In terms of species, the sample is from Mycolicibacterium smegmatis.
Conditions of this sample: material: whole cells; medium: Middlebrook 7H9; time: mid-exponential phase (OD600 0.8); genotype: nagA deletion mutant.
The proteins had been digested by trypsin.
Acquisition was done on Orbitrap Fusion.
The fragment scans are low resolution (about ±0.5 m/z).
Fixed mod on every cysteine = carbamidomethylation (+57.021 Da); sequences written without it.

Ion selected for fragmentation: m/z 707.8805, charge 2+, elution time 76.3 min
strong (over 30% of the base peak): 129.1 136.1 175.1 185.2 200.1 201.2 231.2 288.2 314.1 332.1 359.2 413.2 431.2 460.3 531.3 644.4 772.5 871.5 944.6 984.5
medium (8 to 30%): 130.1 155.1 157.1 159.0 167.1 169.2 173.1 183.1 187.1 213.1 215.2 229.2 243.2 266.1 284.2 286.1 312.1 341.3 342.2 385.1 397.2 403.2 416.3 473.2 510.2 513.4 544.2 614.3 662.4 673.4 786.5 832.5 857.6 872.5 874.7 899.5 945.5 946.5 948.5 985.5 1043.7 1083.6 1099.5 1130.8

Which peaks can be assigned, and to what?
175.1	y_1 +R
359.2	y_3 +PS
460.3	y_4 +T
531.3	y_5 +A
644.4	y_6 +L
772.5	y_7 +Q
871.5	y_8 +V
984.5	y_9 +L
1083.6	y_10 +V
231.2	b_2 +DD
332.1	b_3 +T
431.2	b_4 +V
544.2	b_5 +L
157.1	y_1-H2O
342.2	y_3-NH3
213.1	b_2-H2O
314.1	b_3-H2O
413.2	b_4-H2O
403.2	a_4
872.5	y_8 13C
985.5	y_9 13C

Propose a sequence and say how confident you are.
DDTVLVQLATPSR
Confidence: secure, 99%

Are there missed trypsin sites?
None were missed.